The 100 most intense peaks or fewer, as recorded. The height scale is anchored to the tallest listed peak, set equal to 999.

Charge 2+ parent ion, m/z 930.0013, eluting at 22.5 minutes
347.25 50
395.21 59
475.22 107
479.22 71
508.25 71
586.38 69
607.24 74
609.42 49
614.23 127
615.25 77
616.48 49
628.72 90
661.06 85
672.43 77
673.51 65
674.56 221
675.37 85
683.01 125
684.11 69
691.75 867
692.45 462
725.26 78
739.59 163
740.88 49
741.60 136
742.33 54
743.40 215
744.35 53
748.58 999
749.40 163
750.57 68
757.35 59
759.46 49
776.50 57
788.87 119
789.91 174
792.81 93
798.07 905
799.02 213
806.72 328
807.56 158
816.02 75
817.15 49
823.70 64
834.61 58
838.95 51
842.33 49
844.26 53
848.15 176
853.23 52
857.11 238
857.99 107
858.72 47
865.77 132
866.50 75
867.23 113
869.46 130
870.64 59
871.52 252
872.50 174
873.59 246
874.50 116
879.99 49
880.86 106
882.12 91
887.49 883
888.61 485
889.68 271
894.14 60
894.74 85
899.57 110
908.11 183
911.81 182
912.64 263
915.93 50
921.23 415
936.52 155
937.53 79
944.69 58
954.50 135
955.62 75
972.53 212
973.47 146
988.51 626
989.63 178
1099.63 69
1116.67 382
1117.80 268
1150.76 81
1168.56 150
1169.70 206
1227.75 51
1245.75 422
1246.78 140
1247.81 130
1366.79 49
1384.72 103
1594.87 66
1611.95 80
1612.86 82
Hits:
  LC[+47.9847]VLHEKTPVSEKVTK [probable, 90%]
Modifications: trioxidation on C2; Monoisotopic mass: 1857.9870 Da; Precursor mass error: +0.6 ppm; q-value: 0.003; Source protein: Albumin (ALB, P02769); Position in protein: 483-498
Peaks accounted for:
y3	347.25
y4	475.22
b5	614.23
y12²⁺	691.75
b6-H2O	725.26
y13-H2O²⁺	739.59
b6	743.40
b6 13C	744.35
y13²⁺	748.58
y14²⁺	798.07
b14²⁺	806.72
b15²⁺	857.11
b7	871.52
b7 13C	872.50
y15²⁺	873.59
y8	887.49
y8 13C	888.61
prec-H2O²⁺	921.23
b8-H2O	954.50
b8	972.53
b8 13C	973.47
y9	988.51
y9 13C	989.63
y10-NH3	1099.63
y10	1116.67
y10 13C	1117.80
b10	1168.56
y11	1245.75
y11 13C	1246.78
b12-H2O	1366.79
b12	1384.72
b14	1611.95
b14 13C	1612.86

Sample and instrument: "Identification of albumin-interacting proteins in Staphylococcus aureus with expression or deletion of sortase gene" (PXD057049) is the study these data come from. The material is from Staphylococcus aureus. Experimental condition: genotype: srtA deletion; treatment: albumin bait; extract: albumin pull-down. Proteolysis was carried out with trypsin. Mass spectrometer LTQ Orbitrap Elite, fragmentation CID. MS2 resolution: low (0.5 m/z tolerance).